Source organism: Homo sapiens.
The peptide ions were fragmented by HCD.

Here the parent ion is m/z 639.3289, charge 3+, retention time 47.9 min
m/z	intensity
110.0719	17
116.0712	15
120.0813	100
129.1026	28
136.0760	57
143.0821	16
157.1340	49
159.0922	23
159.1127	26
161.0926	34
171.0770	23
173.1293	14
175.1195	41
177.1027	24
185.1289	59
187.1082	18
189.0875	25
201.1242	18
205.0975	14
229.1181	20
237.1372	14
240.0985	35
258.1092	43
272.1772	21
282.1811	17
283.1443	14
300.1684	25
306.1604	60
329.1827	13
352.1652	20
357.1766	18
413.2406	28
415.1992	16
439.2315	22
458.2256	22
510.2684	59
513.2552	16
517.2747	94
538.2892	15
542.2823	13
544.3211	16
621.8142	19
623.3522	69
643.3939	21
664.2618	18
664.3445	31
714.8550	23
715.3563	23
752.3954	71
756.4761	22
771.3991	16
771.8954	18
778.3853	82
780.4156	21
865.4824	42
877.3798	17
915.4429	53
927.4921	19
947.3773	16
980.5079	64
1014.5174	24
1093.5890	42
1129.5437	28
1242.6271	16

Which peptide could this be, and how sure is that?
TSSVLWLDVHNFPGTSR, 99%

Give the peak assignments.
110.0719 (imm H); 120.0813 (imm F); 159.0922 (imm W); 161.0926 (a2); 171.0770 (b2-H2O); 175.1195 (y1); 189.0875 (b2); 258.1092 (b3-H2O); 352.1652 (internal DVH); 357.1766 (b4-H2O); 415.1992 (internal WLD); 458.2256 (y8^2); 517.2747 (y5); 621.8142 (y11^2); 664.3445 (y6); 714.8550 (y12^2); 715.3563 (y12^2 isotope); 771.3991 (y13^2); 771.8954 (y13^2 isotope); 778.3853 (y7); 915.4429 (y8); 1014.5174 (y9); 1129.5437 (y10); 1242.6271 (y11)